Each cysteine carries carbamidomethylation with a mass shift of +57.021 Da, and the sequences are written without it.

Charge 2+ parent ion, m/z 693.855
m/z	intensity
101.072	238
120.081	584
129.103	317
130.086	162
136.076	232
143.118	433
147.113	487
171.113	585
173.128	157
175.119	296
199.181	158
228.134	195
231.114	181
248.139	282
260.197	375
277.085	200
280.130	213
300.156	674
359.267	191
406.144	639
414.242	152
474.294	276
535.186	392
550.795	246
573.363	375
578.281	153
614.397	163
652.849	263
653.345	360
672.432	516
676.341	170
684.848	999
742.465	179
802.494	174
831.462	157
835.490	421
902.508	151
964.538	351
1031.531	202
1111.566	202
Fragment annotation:
  147.113 y1+
  260.197 y2+
  359.267 y3+
  474.294 y4+
  573.363 y5+
  672.432 y6+
  835.490 y7+
  964.538 y8+
  1111.566 y9+
  129.103 y1-H2O+
  130.086 y1-NH3+
  406.144 b3-NH3+
  535.186 b4-NH3+
  101.072 a1+
  248.139 a2+
  684.848 precursor-H2O++
  277.085 int. M[+15.9949]E
  120.081 Imm-F
  136.076 Imm-Y
Rank 1: QFM[+15.9949]EYVVDVLK (0.99)
PTMs: oxidation on M3
Formula: C64H99N13O19S
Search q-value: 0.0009

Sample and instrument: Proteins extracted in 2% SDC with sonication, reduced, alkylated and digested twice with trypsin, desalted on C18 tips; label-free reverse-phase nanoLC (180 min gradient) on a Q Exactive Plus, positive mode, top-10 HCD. The sample: organism: Synechococcus; treatment: cyanophage infection. Digestion: trypsin. Fragmentation technique: HCD.